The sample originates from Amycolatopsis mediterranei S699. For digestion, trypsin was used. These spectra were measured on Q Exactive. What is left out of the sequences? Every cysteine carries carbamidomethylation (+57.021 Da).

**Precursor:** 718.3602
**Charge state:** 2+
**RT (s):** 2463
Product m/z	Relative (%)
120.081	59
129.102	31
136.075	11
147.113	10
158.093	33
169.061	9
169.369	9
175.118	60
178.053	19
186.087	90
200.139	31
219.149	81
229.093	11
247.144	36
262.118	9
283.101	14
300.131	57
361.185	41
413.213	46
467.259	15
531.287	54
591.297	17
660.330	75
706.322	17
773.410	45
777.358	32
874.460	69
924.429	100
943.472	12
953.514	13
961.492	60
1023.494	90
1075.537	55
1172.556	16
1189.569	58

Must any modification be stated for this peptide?
Nope.

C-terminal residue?
Arginine [R].

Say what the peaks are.
175.118 -> y1 +R; 531.287 -> y5; 660.330 -> y6 +E; 773.410 -> y7 +I; 874.460 -> y8 +T; 961.492 -> y9 +S; 1189.569 -> y11 +NN; 247.144 -> b2 +VF; 361.185 -> b3 +N; 1075.537 -> b10; 158.093 -> y1-17; 1172.556 -> y11-17; 219.149 -> a2; 229.093 -> int. NN; 262.118 -> int. FN; 120.081 -> immonium F

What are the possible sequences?
VFNNSTIEGLADR (prob. 99%)

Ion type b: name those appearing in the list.
b2, b3 and b10.

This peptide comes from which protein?
LytR/CpsA/Psr regulator C-terminal domain-containing protein (RAM_43970, A0A9R0UDS9), residues 112 to 124.

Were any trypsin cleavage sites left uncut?
It has none.